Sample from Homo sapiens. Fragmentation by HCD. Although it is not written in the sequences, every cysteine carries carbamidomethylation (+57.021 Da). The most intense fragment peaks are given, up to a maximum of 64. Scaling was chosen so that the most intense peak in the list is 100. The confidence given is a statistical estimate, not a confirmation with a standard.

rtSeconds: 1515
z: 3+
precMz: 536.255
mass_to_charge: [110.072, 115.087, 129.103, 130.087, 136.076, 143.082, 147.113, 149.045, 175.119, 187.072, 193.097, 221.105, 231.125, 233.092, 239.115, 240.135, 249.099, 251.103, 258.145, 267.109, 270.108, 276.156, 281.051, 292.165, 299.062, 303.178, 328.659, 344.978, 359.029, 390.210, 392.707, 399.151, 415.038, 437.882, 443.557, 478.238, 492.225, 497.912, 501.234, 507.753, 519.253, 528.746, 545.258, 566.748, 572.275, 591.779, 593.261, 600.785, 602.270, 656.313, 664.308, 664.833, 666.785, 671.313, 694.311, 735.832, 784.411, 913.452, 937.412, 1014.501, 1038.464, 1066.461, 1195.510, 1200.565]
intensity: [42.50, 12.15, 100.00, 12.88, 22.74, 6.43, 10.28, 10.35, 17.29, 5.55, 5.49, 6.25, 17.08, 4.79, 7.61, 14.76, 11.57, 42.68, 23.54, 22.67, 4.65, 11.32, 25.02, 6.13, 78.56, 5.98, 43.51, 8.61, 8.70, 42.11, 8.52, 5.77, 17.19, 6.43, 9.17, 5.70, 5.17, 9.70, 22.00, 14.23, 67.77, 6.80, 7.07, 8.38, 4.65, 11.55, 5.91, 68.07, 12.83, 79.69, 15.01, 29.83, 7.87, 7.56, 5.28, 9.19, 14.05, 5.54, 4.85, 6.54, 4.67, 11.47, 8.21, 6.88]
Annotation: y5 (656.313), y10^2+ (600.785), y4 (519.253), y5^2+ (328.659), a2 (251.103), imm H (110.072), y3 (390.210), y11^2+ (664.833), internal EK (258.145), imm Y (136.076), internal HE (267.109), y1 (175.119), internal EK-H2O (240.135), y8^2+ (507.753), y6 (784.411), internal HE-H2O (249.099), y10-H2O^2+ (591.779), y12^3+ (497.912), y11^3+ (443.557), y6^2+ (392.707), internal HE-CO (239.115), y10 (1200.565), y8 (1014.501), internal YK (292.165), y2 (303.178), b5 (593.261), internal GE (187.072), y7 (913.452), b6 (694.311), y9^2+ (572.275)
Rank 1: DYKGETEKHESQR
Match confidence: very strong, 99%
PTMs: none; Bond coverage: 12 of 12; Protein: Hematopoietic lineage cell-specific protein (HCLS1, P14317); Location: 176-188; Species: Homo sapiens; Precursor neutral mass: 1605.743 Da; Order taken from the database: none